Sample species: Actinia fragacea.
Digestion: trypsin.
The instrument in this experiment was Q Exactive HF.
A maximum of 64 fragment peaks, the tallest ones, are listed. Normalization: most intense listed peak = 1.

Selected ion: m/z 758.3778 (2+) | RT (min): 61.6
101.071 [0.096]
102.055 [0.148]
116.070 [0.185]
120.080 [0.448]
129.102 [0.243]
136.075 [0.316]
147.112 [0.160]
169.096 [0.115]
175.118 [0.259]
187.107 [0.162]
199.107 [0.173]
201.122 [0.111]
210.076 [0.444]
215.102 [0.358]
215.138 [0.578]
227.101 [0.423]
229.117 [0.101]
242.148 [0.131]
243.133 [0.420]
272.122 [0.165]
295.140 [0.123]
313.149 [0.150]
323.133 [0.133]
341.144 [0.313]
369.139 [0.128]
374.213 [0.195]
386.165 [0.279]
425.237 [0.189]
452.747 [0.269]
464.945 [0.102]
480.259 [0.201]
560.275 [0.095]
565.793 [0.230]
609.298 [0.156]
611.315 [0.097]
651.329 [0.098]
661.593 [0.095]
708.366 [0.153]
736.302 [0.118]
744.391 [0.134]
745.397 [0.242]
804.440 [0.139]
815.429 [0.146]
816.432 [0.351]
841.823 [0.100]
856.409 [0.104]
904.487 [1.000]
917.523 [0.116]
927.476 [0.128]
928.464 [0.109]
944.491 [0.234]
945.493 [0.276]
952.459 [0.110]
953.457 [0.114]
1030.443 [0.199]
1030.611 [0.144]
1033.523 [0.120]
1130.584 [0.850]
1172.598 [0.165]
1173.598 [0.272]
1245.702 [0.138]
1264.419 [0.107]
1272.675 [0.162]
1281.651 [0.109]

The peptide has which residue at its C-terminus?
Lysine, symbol K.

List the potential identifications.
VDGNPEPVVEWFK (very strong, 99%)

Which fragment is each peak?
102.055 is imm. E | 120.080 is imm. F | 129.102 is y1-18 | 147.112 is y1 | 187.107 is a2 | 215.102 is b2 | 272.122 is b3 | 323.133 is int(NPE-18) | 341.144 is int(NPE) | 369.139 is b4-17 | 386.165 is b4 | 425.237 is int(EPVV) | 452.747 is y7(2+) | 480.259 is y3 | 565.793 is y9(2+) | 609.298 is y4 | 611.315 is int(PVVEW) | 651.329 is y11(2+) | 708.366 is y5 | 904.487 is y7 | 1033.523 is y8 | 1130.584 is y9

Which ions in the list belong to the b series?
b2, b3 and b4.

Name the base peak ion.
m/z 904.487 corresponds to y7, i.e. the last 7 residues (PVVEWFK), charge 1+.

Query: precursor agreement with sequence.
Error +0.3 ppm vs. calculated m/z 758.3775.